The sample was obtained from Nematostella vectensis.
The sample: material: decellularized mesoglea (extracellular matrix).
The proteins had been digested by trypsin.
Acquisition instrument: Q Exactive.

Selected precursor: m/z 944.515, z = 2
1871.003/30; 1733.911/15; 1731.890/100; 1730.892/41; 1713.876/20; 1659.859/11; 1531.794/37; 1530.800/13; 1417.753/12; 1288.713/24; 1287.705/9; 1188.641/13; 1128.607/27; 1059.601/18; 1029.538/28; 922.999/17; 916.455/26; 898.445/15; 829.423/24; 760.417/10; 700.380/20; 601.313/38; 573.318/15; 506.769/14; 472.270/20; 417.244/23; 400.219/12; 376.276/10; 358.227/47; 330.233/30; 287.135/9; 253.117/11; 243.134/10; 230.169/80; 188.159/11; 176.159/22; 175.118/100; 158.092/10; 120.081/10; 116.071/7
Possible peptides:
- [TMT6plex]-QNEVESLVLTELER, high, 99%
Modified residues: a TMT 6/10/11-plex tag on the N-terminus; Monoisotopic mass: 1887.0152 Da; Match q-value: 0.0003; Precursor neutral mass: 1887.015 Da; Stretches of unproven order: L9-E11, L12-E13
What each peak is: 158.092 y1-NH3 | 175.118 y1 | 230.169 cleaved tag | 243.134 internal-EL | 287.135 y2-NH3 | 330.233 a1 | 358.227 b1 | 400.219 y3-NH3 | 417.244 y3 | 472.270 b2 | 573.318 a3 | 601.313 b3 | 700.380 b4 | 760.417 y6 | 829.423 b5 | 898.445 b6-H2O | 916.455 b6 | 1029.538 b7 | 1059.601 y9 | 1128.607 b8 | 1188.641 y10 | 1287.705 y11 | 1530.800 y13